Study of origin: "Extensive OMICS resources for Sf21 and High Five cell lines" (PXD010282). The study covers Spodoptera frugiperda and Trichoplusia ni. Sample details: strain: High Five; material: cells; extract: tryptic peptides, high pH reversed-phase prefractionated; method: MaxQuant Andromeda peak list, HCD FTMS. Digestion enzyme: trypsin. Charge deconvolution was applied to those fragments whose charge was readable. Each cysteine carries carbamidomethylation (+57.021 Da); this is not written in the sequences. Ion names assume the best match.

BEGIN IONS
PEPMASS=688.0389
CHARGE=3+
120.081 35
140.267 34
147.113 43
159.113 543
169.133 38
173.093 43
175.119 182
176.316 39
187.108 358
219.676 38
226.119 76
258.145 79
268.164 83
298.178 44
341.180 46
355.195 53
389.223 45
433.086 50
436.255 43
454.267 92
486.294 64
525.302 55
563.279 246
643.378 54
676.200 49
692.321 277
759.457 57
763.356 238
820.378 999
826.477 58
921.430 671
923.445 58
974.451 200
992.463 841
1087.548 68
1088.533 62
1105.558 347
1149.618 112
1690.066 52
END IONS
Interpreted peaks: a2 at 159.113, int AT at 173.093, y1 at 175.119, b2 at 187.108, b3 at 258.145, b4-18 at 341.180, b5-18 at 454.267, b6-18 at 525.302, y5 at 563.279, y6 at 692.321, y7 at 763.356, y8 at 820.378, y9 at 921.430, y10-18 at 974.451, y10 at 992.463, y11-18 at 1087.548, y11-17 at 1088.533, y11 at 1105.558
Proposed peptides:
#1 SVATLAVTTLLATGAESSVDR, 99%
PTMs: none
Calculated mass: 2061.0954 Da
Mass error: -0.2 ppm
Share of listed intensity explained: 83%
Backbone bonds with an ion: 10 of 20
Observed mass: 2061.095 Da
Stretches of unproven order: S1-V2, T4-L10, S17-D20